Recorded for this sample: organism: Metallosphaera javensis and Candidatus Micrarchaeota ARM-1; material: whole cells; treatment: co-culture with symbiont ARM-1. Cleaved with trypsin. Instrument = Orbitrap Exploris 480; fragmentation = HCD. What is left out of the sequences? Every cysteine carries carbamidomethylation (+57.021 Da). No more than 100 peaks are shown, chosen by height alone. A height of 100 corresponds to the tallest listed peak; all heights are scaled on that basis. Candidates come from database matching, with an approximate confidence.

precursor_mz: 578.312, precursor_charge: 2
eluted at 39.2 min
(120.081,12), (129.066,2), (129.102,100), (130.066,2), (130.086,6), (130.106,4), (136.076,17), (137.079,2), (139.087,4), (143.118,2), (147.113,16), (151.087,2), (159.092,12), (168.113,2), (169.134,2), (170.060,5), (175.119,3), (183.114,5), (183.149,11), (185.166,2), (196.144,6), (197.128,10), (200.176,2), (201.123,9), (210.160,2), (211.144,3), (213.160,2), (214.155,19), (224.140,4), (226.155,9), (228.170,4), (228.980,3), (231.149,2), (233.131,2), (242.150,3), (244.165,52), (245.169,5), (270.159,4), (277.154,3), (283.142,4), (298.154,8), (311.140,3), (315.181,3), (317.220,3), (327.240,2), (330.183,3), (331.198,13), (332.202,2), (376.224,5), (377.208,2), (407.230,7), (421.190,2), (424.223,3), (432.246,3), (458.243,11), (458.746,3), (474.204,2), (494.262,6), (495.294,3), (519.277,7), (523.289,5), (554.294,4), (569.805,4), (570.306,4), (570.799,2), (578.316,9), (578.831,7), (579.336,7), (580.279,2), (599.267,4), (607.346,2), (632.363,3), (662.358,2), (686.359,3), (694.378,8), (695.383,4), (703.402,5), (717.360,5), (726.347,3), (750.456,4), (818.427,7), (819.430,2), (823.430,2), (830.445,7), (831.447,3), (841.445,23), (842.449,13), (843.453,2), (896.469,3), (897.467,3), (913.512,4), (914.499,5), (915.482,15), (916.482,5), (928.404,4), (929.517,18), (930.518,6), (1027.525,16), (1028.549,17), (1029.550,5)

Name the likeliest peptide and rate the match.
{"KWFSIYSPK": "high, 99%"}

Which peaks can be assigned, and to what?
129.10	y1-H2O
244.17	y2
841.45	y7
136.08	imm. Y
147.11	y1
1027.53	y8
331.20	y3
842.45	y7 M+1
159.09	imm. W
120.08	imm. F
226.16	y2-H2O
578.32	parent^2
298.15	b2-NH3
694.38	y6
130.09	y1-NH3
494.26	y4
245.17	y2 M+1
570.31	parent-NH3^2 M+1
695.38	y6 M+1
130.11	y1-H2O M+1
569.81	parent-NH3^2
315.18	b2
823.43	y7-H2O
137.08	imm. Y M+1
332.20	y3 M+1
607.35	y5
421.19	internal-WFS
843.45	y7 M+2

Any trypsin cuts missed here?
1; cleavage was missed after K1.

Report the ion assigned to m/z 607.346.
m/z 607.346: y5, the last 5 residues (IYSPK), charge 1+.

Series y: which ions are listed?
y1, y2, y3, y4, y5, y6, y7 and y8.

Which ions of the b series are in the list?
b2.